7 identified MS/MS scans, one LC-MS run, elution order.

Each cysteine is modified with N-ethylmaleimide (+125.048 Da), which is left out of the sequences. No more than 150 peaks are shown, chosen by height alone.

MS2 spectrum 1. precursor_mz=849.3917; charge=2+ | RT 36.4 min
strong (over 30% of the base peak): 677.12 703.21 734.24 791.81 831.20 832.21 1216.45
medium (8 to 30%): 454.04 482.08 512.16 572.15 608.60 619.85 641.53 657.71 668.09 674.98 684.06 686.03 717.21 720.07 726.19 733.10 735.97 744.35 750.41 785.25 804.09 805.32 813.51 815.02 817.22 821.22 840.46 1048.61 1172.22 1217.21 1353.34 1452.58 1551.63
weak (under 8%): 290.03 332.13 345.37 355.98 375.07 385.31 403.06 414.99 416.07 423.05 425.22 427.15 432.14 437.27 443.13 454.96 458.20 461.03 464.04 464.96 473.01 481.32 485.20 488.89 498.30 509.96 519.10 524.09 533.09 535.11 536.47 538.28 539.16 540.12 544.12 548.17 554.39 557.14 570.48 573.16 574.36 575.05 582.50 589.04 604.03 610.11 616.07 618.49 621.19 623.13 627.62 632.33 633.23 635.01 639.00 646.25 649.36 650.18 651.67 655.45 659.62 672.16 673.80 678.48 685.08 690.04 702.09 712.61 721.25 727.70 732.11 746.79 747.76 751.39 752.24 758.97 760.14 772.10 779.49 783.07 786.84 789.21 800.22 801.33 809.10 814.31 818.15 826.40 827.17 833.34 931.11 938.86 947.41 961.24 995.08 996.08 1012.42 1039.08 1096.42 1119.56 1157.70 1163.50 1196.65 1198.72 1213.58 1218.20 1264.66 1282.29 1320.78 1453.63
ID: N[Deamidated]DNHPASEETWAVVK
Certainty: very strong
Lower-ranked matches: none found
Bond coverage: 10 of 14
Order taken from the database: N3-H4, P5-A6, T10-W11
Assignments:
416.07	y(4)
454.04	a(4)
464.04	b(4)-H2O
464.96	b(4)-NH3
482.08	b(4)
608.60	y(11)++
650.18	b(6)
677.12	y(12)++ or b(12)++
703.21	y(6)
720.07	b(7)-NH3
734.24	y(13)++
791.81	y(14)++
840.46	precursor-H2O++
961.24	y(8)
995.08	b(9)
996.08	b(9) isotope
1048.61	y(9)
1216.45	y(11)
1282.29	b(11)
1353.34	b(12)
1452.58	b(13)
1453.63	b(13) isotope
1551.63	b(14)

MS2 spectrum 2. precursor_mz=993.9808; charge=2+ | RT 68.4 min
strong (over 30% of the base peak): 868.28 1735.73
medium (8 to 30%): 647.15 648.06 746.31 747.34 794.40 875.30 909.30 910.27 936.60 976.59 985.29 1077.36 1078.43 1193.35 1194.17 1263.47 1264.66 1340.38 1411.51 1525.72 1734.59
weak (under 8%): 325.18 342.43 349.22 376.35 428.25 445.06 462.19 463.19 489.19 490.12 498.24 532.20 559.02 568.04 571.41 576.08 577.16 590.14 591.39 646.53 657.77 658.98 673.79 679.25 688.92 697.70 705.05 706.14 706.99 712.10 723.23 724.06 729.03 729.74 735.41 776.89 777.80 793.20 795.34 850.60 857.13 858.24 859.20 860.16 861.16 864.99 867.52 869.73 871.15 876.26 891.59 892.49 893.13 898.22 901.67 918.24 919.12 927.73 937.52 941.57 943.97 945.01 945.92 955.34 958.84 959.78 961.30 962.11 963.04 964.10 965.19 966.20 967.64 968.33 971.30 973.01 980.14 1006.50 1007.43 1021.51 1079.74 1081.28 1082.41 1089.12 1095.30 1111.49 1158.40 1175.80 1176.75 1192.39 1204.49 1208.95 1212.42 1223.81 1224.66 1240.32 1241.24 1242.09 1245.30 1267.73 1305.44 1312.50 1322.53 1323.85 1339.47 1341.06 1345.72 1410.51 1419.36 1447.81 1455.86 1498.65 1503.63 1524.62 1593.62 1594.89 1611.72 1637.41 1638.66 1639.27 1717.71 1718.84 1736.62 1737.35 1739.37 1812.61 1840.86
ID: NHPINFADAMEVGTLSNR via the M+1 peak
Certainty: very strong
Lower-ranked matches: none found
Bond coverage: 12 of 17
Order taken from the database: P3-I4, G13-T14, L15-R18
Assignments:
489.19	y(4)
576.08	b(5)
647.15	y(6)
706.14	b(6)-NH3
723.23	b(6)
724.06	b(6) isotope
746.31	y(7)
794.40	b(7)
795.34	b(7) isotope
868.28	y(16)++
875.30	y(8)
876.26	y(8) isotope
909.30	b(8)
936.60	y(17)++
985.29	precursor-NH3++
1006.50	y(9)
1007.43	y(9) isotope
1077.36	y(10)
1111.49	b(10)
1192.39	y(11)
1212.42	a(11)
1240.32	b(11)
1263.47	y(12)
1322.53	b(12)-NH3
1339.47	b(12)
1410.51	y(13)
1524.62	y(14)
1593.62	b(15)-NH3
1717.71	y(16)-NH3
1734.59	y(16)

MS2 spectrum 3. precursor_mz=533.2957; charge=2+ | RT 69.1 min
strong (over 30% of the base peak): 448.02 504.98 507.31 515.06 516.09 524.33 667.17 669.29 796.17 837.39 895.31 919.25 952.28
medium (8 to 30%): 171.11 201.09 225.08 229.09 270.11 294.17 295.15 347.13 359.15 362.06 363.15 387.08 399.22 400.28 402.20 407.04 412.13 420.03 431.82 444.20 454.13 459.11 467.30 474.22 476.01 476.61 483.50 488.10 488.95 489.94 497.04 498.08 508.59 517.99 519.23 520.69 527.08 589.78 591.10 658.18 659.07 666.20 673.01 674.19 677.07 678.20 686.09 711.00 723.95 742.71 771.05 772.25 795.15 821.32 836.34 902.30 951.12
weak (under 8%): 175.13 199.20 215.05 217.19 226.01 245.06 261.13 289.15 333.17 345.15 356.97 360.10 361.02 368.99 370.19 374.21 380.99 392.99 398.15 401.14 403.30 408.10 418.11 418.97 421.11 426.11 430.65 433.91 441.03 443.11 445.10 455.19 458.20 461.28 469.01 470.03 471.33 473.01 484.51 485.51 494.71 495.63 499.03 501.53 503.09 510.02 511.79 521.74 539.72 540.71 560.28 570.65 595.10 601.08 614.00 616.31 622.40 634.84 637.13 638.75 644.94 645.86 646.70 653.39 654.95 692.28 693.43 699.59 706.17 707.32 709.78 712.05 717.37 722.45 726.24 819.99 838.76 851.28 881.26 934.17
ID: IGVEMQIFK via the M+1 peak
Certainty: strong
Lower-ranked matches: IGVEMQ[Deamidated]IFK, very weak
A deamidated peptide is hard to tell from a heavier isotope of the unmodified one.
Bond coverage: 5 of 8
Order taken from the database: I1-G2, M5-Q6, F8-K9
Assignments (best match):
171.11	b(2)
270.11	b(3)
294.17	y(2)
399.22	b(4)
407.04	y(3)
448.02	y(7)++
658.18	b(6)
666.20	y(5)
795.15	y(6)

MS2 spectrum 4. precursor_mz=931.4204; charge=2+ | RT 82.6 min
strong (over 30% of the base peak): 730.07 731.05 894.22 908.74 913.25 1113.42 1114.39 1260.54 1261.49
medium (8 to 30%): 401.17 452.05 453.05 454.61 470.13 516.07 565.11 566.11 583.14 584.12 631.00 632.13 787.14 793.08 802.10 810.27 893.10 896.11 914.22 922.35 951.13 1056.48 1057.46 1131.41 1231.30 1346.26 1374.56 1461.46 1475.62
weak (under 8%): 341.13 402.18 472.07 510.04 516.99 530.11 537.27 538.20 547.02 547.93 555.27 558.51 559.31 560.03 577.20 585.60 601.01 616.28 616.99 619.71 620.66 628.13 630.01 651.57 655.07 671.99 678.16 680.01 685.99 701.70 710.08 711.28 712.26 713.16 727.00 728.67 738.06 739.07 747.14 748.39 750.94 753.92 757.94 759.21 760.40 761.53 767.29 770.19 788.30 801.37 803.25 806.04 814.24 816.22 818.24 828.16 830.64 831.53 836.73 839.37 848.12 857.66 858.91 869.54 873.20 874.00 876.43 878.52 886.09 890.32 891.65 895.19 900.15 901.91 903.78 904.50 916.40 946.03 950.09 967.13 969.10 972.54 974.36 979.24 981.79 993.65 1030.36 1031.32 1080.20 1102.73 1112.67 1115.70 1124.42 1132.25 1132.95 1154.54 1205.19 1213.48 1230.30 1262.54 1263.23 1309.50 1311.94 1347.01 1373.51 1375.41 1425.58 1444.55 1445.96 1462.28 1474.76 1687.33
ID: EEGATIFGYYVDDPER via the M+1 peak
Certainty: very strong
Lower-ranked matches: none found
Bond coverage: 9 of 15
Order taken from the database: G3-T5, V11-D12, P14-R16
Assignments:
401.17	y(3)
402.18	y(3) isotope
470.13	b(5)-H2O
516.07	y(4)
516.99	y(4) isotope
583.14	b(6)-H2O
584.12	b(6)-H2O isotope
631.00	y(5) or y(10)++
712.26	y(6)-H2O
713.16	y(6)-NH3
730.07	y(6)
748.39	b(7)
787.14	b(8)-H2O
788.30	b(8)-H2O isotope
802.10	y(14)++
893.10	y(7)
1056.48	y(8)
1057.46	y(8) isotope
1113.42	y(9)
1131.41	b(10)
1132.25	b(10) isotope
1260.54	y(10)
1373.51	y(11)

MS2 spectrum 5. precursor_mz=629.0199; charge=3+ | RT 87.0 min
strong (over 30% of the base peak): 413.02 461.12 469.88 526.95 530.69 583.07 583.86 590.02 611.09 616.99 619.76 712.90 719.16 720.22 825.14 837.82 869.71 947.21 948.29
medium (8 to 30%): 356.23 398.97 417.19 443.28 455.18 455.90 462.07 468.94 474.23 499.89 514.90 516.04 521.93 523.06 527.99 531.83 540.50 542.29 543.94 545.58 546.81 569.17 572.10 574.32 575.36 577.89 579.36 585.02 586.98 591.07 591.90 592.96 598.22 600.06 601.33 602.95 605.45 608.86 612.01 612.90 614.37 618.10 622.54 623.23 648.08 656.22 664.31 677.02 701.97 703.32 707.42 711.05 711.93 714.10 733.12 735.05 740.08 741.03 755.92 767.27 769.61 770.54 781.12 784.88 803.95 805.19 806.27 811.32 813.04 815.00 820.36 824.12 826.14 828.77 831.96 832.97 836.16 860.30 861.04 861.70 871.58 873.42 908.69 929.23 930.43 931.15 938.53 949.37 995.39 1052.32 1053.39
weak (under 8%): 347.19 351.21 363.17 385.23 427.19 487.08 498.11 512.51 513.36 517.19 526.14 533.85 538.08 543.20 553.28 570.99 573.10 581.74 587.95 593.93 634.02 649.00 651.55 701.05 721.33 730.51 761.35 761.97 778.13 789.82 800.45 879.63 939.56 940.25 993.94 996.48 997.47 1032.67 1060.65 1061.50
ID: IREIAQILDLEENTVK via the M+1 peak
Certainty: strong
Lower-ranked matches: none found
Bond coverage: 9 of 15
Order taken from the database: I1-E3, I4-Q6, N13-V15
Assignments:
398.97	b(3)
461.12	y(4)
462.07	y(4) isotope
474.23	y(8)++
526.95	b(9)++
530.69	y(9)++
583.07	b(5) or b(10)++
590.02	y(5)
711.05	b(6)
719.16	y(6)
869.71	b(15)++
947.21	y(8)
948.29	y(8) isotope
1052.32	b(9)

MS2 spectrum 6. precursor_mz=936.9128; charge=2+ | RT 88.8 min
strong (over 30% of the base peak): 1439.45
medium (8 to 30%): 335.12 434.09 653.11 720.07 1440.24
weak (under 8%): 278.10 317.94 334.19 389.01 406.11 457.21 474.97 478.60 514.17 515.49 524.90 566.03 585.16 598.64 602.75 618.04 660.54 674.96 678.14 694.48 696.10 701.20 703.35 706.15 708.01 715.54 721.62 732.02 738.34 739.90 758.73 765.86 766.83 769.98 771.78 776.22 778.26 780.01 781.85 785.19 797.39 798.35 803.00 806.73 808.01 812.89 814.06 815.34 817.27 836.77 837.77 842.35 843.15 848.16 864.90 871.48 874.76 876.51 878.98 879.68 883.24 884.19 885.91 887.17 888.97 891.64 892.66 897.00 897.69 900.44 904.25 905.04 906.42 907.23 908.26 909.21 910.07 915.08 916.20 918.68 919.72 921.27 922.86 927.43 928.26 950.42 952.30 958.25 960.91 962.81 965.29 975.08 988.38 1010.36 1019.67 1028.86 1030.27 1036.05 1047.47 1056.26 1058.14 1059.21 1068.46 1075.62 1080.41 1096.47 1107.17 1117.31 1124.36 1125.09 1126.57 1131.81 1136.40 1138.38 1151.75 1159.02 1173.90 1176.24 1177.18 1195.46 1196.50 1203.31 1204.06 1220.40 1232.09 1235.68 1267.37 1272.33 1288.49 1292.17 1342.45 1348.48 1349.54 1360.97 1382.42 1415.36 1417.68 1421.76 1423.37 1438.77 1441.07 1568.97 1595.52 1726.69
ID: NYGVPFDN[Deamidated]GAAISCYR
Certainty: strong
Lower-ranked matches: none found
Bond coverage: 8 of 15
Order taken from the database: P5-F6, N8-I12, C14-R16
Assignments:
278.10	b(2)
317.94	b(3)-NH3
335.12	b(3)
406.11	a(4)
434.09	b(4)
566.03	y(3)
653.11	y(4)
720.07	y(12)++
798.35	y(14)++
879.68	y(15)++
1080.41	y(9)
1195.46	y(10)
1196.50	y(10) isotope
1220.40	b(12)
1439.45	y(12)
1595.52	y(14)

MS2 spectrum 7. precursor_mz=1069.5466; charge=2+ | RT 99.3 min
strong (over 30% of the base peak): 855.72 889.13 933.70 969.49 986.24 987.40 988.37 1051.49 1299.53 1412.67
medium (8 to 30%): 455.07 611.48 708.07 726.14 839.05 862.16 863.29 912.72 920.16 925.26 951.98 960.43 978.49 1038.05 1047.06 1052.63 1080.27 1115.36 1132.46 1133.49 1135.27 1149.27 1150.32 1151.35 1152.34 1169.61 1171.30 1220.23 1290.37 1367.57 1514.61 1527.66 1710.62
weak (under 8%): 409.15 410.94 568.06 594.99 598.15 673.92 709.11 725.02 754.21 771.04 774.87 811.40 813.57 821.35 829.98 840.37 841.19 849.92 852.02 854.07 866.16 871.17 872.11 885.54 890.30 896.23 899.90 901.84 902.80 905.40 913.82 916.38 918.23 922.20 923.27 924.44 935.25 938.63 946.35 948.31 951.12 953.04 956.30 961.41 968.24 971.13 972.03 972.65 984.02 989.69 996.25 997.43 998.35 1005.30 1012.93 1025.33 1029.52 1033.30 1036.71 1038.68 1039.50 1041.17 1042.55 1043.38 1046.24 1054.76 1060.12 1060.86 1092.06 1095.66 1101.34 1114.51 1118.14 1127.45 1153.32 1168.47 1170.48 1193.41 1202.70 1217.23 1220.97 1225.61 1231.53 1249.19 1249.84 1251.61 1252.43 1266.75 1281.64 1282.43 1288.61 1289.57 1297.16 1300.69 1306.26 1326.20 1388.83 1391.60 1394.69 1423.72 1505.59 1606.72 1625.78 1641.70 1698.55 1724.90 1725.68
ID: ISAPAGNDLPTIVYNVNHDK
Certainty: very strong
Lower-ranked matches: none found
Bond coverage: 10 of 19
Order taken from the database: I1-S2, P4-G6, P10-T11, Y14-V16, N17-K20
Assignments:
708.07	b(8)-H2O or y(6)-H2O
726.14	y(6) or b(8)
839.05	b(9)
889.13	y(7)
890.30	y(7) isotope
918.23	b(10)-H2O
933.70	y(17)++
960.43	y(18)-H2O++
969.49	y(18)++
988.37	y(8)
1101.34	y(9)
1132.46	b(12)-H2O
1231.53	b(13)-H2O
1282.43	y(11)-NH3
1299.53	y(11)
1300.69	y(11) isotope
1412.67	y(12)
1527.66	y(13)
1625.78	b(16)
1641.70	y(14)

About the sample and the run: Enzyme used for proteolysis: trypsin. Precursors were fragmented using CID; instrument: Orbitrap Fusion Lumos. Fragment tolerance: 0.5 m/z.